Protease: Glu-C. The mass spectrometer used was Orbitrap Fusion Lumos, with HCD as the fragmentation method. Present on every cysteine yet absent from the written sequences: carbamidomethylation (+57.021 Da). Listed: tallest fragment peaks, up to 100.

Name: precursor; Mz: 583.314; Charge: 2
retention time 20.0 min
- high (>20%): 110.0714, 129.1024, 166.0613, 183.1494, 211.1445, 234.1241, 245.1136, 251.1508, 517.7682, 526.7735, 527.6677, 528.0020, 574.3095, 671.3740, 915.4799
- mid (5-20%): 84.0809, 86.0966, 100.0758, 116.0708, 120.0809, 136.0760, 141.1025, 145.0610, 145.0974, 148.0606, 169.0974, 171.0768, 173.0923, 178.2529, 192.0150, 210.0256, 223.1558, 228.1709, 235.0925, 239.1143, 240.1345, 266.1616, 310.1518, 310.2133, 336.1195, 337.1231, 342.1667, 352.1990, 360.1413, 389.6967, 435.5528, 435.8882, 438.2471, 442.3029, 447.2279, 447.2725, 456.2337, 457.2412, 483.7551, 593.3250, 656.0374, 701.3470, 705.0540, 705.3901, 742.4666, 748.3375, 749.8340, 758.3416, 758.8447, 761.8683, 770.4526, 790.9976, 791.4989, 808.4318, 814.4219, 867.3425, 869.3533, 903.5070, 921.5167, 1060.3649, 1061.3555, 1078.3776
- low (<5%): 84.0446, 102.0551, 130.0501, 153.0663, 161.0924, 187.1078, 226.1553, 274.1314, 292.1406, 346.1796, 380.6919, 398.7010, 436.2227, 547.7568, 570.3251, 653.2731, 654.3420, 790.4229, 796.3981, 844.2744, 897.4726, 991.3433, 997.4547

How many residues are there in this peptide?
10 residues in total.

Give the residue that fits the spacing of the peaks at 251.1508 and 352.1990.
The difference is 101.0482, which corresponds to threonine (T), residue mass 101.0477.

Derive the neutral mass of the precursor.
1164.613 Da, the result of (m/z minus 1.00728) times 2.

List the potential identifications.
1. IHTIKVNDPE (secure)

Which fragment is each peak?
immonium E-H2O (84.0446), immonium K-NH3 (84.0809), immonium L/I (86.0966), immonium E (102.0551), immonium H (110.0714), y1-H2O (130.0501), y1 (148.0606), a2 (223.1558), y2 (245.1136), b2 (251.1508), b3 (352.1990), y3 (360.1413), int. TIKV (442.3029), b4-H2O (447.2725), int. KVND (457.2412), y9-H2O^2 (517.7682), y9^2 (526.7735), precursor-H2O^2 (574.3095), y6 (701.3470), y8-H2O (897.4726), b8-H2O (903.5070), y8 (915.4799), b8 (921.5167)